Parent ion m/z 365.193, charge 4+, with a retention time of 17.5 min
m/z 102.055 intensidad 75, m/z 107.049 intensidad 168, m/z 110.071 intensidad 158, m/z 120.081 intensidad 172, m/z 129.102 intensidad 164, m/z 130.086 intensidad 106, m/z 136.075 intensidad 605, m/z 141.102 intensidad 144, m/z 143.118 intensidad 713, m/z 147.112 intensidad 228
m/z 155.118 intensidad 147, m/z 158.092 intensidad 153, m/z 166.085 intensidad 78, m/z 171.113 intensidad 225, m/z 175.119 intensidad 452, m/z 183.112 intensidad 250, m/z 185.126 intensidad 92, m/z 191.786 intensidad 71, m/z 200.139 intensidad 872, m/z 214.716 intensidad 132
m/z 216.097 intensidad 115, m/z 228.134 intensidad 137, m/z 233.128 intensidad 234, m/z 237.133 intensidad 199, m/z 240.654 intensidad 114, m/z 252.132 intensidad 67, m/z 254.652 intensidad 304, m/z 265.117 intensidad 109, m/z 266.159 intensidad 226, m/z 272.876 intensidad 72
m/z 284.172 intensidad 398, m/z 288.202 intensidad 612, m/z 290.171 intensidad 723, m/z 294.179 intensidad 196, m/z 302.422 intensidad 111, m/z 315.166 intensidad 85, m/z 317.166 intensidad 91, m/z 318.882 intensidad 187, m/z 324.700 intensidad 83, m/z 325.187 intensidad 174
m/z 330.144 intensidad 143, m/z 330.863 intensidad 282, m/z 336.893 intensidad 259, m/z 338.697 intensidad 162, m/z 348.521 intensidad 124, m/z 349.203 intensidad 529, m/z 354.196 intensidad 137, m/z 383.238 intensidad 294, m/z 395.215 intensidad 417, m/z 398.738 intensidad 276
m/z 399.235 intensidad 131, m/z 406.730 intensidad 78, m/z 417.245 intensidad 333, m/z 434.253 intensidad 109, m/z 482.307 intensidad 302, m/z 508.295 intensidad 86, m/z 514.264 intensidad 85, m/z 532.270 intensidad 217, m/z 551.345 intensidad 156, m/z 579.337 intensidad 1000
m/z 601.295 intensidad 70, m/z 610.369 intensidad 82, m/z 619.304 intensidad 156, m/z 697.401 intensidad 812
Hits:
- RTHLAPYSDELR - 0.99
Calculated monoisotopic mass: 1456.7423 Da
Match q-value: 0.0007
Protein's organism: Homo sapiens
Measured neutral mass: 1456.743 Da
Termini: one end was not made by the enzyme
Ion assignments:
ion	m/z
y1	175.119
y2	288.202
y3	417.245
y4	532.270
y5	619.304
b3	395.215
b4	508.295
b4²⁺	254.652
b5	579.337
b5²⁺	290.171
b6²⁺	338.697
y1-NH3	158.092
y3-H2O	399.235
y4-H2O	514.264
y5-H2O	601.295
immonium E	102.055
immonium H	110.071
immonium Y	136.075

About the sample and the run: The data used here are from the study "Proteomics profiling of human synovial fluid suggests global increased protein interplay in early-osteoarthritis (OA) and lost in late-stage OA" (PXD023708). The analysed material came from Homo sapiens. Sample conditions: material: synovial fluid; clinical group: knee osteoarthritis. Digestion protease: trypsin. Instrument used: Q Exactive HF-X. Fragmentation used: HCD.